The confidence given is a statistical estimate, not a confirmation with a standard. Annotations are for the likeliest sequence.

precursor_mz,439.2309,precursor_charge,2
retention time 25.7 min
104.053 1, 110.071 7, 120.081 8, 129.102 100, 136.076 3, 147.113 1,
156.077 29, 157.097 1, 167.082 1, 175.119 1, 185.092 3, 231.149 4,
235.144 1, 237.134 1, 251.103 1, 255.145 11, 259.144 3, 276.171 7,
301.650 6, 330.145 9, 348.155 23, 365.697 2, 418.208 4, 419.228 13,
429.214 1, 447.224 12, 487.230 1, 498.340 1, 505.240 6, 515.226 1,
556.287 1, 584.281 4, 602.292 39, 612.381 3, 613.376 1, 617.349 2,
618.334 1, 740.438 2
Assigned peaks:
y1	156.077
y2	255.145
y3	418.208
y4	505.240
y5	602.292
y5^2	301.650
y6^2	365.697
b2	276.171
y2-18	237.134
y4-18	487.230
y5-18	584.281
b2-17	259.144
internal PS-28	157.097
internal PS-18	167.082
internal PS	185.092
internal SY	251.103
internal PSY-18	330.145
internal PSY	348.155
internal PSYV	447.224
Imm-H	110.071
Imm-F	120.081
Imm-Y	136.076
Suggested sequence: FKPSYVH - 0.99
Elemental formula: C43H60N10O10; Precursor error: -2.4 ppm; Intensity explained: 58%; Bonds covered: 6 of 6; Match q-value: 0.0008; Protein: Retinoid isomerohydrolase (RPE65, Q16518); Taxon: Homo sapiens; Cleavage: one end was not made by the enzyme; Residues whose order the peaks leave open: none

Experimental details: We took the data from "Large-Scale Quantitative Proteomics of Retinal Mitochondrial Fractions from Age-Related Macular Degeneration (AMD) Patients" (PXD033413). Taxonomy: Homo sapiens. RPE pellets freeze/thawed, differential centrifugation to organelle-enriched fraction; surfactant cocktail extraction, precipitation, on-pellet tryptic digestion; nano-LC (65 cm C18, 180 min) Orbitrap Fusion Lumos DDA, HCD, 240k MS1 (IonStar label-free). Sample details: material: retinal pigment epithelium, organelle-enriched fraction; clinical group: early AMD (Minnesota Grading System stage 2). The proteins had been digested by trypsin. Which instrument? Orbitrap Fusion Lumos.